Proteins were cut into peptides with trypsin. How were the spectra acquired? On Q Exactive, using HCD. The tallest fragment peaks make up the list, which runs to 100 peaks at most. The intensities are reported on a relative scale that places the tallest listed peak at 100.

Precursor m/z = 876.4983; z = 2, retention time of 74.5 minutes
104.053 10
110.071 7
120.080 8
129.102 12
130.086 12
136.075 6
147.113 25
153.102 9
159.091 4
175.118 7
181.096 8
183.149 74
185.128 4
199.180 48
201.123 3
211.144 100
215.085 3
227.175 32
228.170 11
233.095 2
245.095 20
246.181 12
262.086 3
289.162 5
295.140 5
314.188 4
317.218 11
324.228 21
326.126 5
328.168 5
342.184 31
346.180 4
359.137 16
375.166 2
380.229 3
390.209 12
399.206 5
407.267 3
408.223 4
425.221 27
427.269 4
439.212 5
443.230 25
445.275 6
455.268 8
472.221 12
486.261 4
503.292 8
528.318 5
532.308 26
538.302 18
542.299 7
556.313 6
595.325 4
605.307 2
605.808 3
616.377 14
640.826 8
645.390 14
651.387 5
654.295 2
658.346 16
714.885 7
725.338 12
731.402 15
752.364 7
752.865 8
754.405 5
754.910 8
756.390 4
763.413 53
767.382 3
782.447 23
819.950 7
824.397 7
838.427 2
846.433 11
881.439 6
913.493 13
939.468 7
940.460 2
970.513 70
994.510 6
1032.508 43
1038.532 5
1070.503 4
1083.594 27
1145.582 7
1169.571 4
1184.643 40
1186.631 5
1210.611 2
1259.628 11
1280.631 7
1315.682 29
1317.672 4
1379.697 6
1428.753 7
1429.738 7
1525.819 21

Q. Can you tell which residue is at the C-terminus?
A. Lysine [K].

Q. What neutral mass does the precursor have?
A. By the relation M = (m/z − 1.00728) × 2, M is 1750.982 Da.

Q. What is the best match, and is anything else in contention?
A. ILPLMTIGMHLSQAVK (99%)

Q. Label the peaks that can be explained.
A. 104.053 = Imm-M, 110.071 = Imm-H, 129.102 = y1-18, 130.086 = y1-17, 147.113 = y1, 183.149 = int LP-28, 199.180 = a2, 201.123 = int LS, 211.144 = int LP, 215.085 = int MT-18, 227.175 = b2, 228.170 = y2-18, 233.095 = int MT, 246.181 = y2, 317.218 = y3, 324.228 = b3, 326.126 = int GMH, 328.168 = int LMT-18, 342.184 = int PLM, 346.180 = int LMT, 439.212 = int IGMH, 443.230 = int PLMT, 445.275 = y4, 455.268 = int LPLM, 532.308 = y5, 542.299 = y10^2, 556.313 = int PLMTI, 645.390 = y6, 651.387 = b6-18, 658.346 = y12^2, 714.885 = y13^2, 754.405 = y14-18^2, 754.910 = y14-18^2 M+1, 763.413 = y14^2, 782.447 = y7, 819.950 = y15^2, 913.493 = y8, 970.513 = y9, 1083.594 = y10, 1184.643 = y11, 1315.682 = y12, 1525.819 = y14

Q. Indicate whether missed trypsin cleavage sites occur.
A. No missed sites.

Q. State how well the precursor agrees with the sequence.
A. The deviation from the calculated m/z of 876.4992 is -1.0 ppm.